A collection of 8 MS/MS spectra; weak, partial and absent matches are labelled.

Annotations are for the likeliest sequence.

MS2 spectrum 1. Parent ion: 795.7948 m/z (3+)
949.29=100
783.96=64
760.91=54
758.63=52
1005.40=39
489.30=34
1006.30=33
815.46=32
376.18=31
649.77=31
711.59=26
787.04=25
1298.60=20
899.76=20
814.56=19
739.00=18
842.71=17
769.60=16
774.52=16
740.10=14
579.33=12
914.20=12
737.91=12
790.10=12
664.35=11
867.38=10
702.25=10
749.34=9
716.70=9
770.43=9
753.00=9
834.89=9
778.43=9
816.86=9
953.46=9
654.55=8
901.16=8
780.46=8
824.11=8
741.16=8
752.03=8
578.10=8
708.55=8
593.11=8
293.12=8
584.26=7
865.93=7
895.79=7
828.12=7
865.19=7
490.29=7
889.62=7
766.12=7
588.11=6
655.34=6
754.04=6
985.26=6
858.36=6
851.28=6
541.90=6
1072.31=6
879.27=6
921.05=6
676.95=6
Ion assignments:
b14^2 949.29
b11^2 760.91
y2 489.30
y1 376.18
b10^2 711.59
b13^2 899.76
b12^2 842.71
p-H2O^3 790.10
b3-H2O 664.35
y4 or b10-H2O^2 702.25
b4-H2O 778.43
b11-H2O^2 752.03
y2+i 490.29
Top hit: [+229.1629]-EHWNQTIVALVYNVLK[+229.1629]
Posterior probability: 80%

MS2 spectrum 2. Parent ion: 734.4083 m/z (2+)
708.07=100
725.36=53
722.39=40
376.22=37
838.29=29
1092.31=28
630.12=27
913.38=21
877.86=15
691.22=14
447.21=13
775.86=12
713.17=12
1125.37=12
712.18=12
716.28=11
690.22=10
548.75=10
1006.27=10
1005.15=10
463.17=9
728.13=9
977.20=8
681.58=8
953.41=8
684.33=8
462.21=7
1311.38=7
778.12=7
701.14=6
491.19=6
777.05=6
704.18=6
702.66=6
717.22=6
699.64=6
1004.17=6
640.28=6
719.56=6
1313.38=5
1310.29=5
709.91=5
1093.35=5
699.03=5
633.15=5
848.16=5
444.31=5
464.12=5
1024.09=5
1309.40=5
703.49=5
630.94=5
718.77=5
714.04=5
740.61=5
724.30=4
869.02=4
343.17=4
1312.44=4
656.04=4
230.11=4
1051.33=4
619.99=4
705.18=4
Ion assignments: -
Top hit: none found

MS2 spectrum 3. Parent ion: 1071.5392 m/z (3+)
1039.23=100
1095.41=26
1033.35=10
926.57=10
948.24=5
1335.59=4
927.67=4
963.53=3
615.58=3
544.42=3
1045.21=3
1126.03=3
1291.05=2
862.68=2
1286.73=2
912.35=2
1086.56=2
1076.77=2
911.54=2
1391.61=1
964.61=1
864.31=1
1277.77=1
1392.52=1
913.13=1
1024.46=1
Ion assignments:
p-H3PO4^3 1039.23
b17-H3PO4^2 1095.41
y16^2 1033.35
y7 926.57
b14^2 948.24
b21^2 1335.59
y7+i 927.67
b6 963.53
y4 615.58
y3 544.42
b6+i 964.61
Top hit: [+229.1629]-TQYNQVPSEDFERAPQS[+79.9663]PTLAPAK[+229.1629]
Posterior probability: 90%
Mass error: +0.0 ppm

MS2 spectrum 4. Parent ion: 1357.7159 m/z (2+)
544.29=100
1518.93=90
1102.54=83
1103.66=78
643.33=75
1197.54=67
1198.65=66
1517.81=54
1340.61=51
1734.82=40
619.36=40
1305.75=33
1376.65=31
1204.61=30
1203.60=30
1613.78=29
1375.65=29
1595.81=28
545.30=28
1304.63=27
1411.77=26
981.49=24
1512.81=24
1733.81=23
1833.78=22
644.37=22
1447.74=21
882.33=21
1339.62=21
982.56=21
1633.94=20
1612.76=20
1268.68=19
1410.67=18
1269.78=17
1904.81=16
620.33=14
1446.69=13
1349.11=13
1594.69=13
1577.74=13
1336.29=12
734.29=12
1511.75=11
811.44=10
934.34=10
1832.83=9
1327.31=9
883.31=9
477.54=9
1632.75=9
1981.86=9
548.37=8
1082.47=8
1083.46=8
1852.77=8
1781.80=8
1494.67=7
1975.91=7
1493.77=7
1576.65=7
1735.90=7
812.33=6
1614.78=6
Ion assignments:
b3 544.29
y9 1102.54
b4 643.33
b10 1197.54
y14 1517.81
y4 619.36
y12+i 1376.65
y10 1203.60
y12 1375.65
b15-NH3 1595.81
b3+i 545.30
y11 1304.63
b8 981.49
y16 1733.81
b4+i 644.37
b7 882.33
b12 1339.62
b15 1612.76
b11 1268.68
b13 1410.67
b11+i 1269.78
y4+i 620.33
y13 1446.69
b15-H2O 1594.69
y5 734.29
b14 1511.75
b6 811.44
y7 934.34
y17 1832.83
b7+i 883.31
y15 1632.75
y3 548.37
b9 1082.47
b14-NH3 1494.67
b14-H2O 1493.77
b6+i 812.33
Top hit: [+229.1629]-QADVPAAVTDAAATTPAAEDAATK[+229.1629]
Posterior probability: 99%
Mass error: -0.1 ppm

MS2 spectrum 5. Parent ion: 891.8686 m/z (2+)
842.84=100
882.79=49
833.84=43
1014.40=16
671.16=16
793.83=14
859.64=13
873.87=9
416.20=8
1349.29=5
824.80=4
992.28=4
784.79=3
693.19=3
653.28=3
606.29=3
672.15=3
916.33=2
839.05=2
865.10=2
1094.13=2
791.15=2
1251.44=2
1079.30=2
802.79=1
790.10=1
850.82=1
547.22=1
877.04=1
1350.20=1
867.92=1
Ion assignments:
p-H3PO4^2 842.84
p-H2O^2 882.79
b8-H3PO4 1014.40
y7 671.16
y4 416.20
b11-H2O 1349.29
y10 992.28
b5-H3PO4 693.19
y7-H2O 653.28
b4-H3PO4 606.29
y7+i 672.15
b5 791.15
b11-H2O+i 1350.20
Top hit: [+229.1629]-S[+79.9663]GYSSPGS[+79.9663]PGTPGSR
Posterior probability: 35%
Other contenders: [+229.1629]-SGYS[+79.9663]SPGS[+79.9663]PGTPGSR (30%); [+229.1629]-SGYSS[+79.9663]PGS[+79.9663]PGTPGSR (20%)
These differ only in where the modification sits.

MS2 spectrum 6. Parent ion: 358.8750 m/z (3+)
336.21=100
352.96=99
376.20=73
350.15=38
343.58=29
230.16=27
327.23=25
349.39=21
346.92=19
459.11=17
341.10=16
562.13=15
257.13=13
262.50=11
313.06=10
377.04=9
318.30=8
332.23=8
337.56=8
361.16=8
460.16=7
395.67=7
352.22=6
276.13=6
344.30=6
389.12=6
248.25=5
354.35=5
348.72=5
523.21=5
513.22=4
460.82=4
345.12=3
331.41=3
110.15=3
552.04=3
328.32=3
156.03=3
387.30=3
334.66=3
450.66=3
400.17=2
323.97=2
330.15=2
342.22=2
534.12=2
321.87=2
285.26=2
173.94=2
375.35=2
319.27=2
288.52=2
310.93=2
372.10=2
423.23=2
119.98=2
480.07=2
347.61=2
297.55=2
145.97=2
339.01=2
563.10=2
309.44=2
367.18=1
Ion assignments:
b5^2 336.21
p-H2O^3 352.96
b5-H2O^2 327.23
y6 562.13
y2 276.13
b3 513.22
y6+i 563.10
Top hit: [+229.1629]-SVPTGAGTR
Posterior probability: 35%

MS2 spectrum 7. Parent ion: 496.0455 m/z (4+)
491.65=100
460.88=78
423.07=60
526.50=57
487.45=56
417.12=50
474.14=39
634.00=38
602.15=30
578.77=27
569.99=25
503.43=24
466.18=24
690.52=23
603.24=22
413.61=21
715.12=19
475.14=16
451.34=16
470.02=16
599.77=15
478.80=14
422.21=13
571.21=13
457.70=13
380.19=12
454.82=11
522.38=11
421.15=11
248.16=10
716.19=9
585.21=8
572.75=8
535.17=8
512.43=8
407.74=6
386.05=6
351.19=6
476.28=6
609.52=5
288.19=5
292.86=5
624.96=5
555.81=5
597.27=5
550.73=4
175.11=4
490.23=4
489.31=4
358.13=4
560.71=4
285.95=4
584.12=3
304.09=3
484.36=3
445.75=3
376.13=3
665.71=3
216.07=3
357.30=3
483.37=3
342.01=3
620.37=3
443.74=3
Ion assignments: -
Top hit: none found

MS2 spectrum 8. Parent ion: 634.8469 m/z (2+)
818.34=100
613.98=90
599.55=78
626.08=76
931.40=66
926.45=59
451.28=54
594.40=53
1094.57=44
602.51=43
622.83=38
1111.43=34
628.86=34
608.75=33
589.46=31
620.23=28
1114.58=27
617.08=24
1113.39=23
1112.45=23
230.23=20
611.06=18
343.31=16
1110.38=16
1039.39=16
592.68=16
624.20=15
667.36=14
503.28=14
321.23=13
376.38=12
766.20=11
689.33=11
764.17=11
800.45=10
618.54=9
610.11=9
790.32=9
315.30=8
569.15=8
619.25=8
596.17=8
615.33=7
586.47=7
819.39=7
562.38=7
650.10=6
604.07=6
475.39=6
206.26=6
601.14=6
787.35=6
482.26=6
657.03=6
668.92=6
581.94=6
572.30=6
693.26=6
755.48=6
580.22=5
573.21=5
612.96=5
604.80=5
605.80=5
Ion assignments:
b5 818.34
p-H2O^2 626.08
b6 931.40
y7 926.45
y3 451.28
b7 1094.57
b3 602.51
b1 343.31
y5 667.36
b2 503.28
y2-NH3 321.23
b4 689.33
b5-H2O 800.45
a1 315.30
b5+i 819.39
y4-H2O 562.38
a2 475.39
y4 580.22
Top hit: [+229.1629]-LC[+57.0215]VSEIYR
Posterior probability: 95%
Mass error: -0.4 ppm

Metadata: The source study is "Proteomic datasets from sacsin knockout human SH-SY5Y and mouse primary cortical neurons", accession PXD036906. Origin (species): Mus musculus. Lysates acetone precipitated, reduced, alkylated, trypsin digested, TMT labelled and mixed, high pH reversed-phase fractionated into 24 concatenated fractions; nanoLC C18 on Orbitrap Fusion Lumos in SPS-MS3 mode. Proteolysis: trypsin. Fragmentation by CID. Fragment m/z values are accurate only to about 0.5.